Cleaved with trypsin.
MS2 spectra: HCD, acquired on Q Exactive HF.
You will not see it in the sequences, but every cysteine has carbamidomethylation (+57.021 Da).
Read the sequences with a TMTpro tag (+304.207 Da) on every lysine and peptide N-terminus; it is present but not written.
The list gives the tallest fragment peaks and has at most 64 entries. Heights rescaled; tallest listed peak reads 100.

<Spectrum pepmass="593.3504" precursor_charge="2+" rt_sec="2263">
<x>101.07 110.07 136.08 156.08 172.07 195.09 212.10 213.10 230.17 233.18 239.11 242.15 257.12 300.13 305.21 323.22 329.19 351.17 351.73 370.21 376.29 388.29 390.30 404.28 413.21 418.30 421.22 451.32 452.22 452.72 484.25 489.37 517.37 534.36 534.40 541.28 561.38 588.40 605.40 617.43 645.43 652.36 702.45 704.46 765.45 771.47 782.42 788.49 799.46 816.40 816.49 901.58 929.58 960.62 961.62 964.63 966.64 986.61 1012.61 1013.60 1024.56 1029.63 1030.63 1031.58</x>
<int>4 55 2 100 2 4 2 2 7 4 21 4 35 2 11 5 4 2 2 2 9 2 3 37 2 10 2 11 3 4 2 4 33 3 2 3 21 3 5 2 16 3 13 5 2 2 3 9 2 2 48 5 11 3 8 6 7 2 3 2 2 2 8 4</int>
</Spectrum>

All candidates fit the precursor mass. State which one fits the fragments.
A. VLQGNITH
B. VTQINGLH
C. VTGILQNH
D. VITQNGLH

Answer: A
Ion types: b and y; matched: 13 for A, 4 for B, 4 for C and 5 for D.

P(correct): 99%
Fragment ions:
- y1, 156.08
- Imm-H, 110.07
- b5, 816.49
- b1, 404.28
- y2, 257.12
- b2, 517.37
- y2-H2O, 239.11
- b3, 645.43
- b4, 702.45
- tag ion, 305.21
- b6, 929.58
- a5, 788.49
- a1, 376.29
- b7, 1030.63
- a6, 901.58
- int. LQ, 242.15
- int. NIT, 329.19
- a2, 489.37
- Imm-Q, 101.07
- y5, 541.28
- y7, 782.42
- b7-H2O, 1012.61
- int. GN, 172.07
- int. LQGN, 413.21
- b5-NH3, 799.46
- y4, 484.25
- a3, 617.43
- y3, 370.21
- b7-NH3, 1013.60
- int. QGN, 300.13